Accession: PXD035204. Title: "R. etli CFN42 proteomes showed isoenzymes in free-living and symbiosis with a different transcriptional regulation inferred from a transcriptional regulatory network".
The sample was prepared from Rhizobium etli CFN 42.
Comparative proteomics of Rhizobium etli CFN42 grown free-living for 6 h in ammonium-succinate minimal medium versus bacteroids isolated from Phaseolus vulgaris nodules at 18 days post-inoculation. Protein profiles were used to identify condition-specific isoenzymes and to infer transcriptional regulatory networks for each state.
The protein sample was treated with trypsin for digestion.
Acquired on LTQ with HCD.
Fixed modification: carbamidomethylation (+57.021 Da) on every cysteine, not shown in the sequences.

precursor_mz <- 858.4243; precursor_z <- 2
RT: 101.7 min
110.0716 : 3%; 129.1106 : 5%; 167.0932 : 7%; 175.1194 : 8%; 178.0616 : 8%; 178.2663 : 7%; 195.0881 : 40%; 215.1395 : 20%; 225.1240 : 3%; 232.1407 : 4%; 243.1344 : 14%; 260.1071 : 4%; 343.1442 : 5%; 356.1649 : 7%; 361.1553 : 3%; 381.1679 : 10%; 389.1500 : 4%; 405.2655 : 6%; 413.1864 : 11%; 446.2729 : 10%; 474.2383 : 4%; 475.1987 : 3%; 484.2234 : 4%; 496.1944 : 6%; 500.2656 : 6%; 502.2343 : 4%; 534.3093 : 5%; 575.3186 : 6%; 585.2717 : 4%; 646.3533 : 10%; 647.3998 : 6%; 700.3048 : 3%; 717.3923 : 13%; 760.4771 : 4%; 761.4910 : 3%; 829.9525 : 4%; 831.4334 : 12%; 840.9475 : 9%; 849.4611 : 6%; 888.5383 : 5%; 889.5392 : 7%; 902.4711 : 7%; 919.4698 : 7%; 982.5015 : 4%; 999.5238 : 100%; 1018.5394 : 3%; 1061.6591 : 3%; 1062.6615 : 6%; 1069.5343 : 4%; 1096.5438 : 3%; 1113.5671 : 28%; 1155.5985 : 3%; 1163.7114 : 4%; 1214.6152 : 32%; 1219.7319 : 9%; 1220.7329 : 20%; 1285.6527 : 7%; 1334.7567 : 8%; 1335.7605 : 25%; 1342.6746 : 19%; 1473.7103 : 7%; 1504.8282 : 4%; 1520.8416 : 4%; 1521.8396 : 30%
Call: EIMGATNPANAAEGTIR [0.99]
Modified residues: none; Molecular formula: C70H118N22O26S; Calculated monoisotopic mass: 1714.8308 Da; Bonds covered: 13 of 16; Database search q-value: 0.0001; Organism: Rhizobium etli; Neutral mass: 1714.834 Da; Stretches of unproven order: E1-I2, G14-I16
Assignments: 175.1194 -> y1+ | 215.1395 -> a2+ | 225.1240 -> b2-H2O+ | 243.1344 -> b2+ | 260.1071 -> int(MGA) | 356.1649 -> b3-H2O+ | 361.1553 -> int(MGAT) | 413.1864 -> b4-H2O+ | 446.2729 -> y4+ | 474.2383 -> a5+ | 484.2234 -> b5-H2O+ | 500.2656 -> y10++ | 502.2343 -> b5+ | 575.3186 -> y5+ | 585.2717 -> b6-H2O+ | 646.3533 -> y6+ | 700.3048 -> b7-NH3+ | 717.3923 -> y7+ | 831.4334 -> y8+ | 902.4711 -> y9+ | 982.5015 -> y10-NH3+ | 999.5238 -> y10+ | 1096.5438 -> y11-NH3+ | 1113.5671 -> y11+ | 1214.6152 -> y12+ | 1285.6527 -> y13+ | 1342.6746 -> y14+ | 1473.7103 -> y15+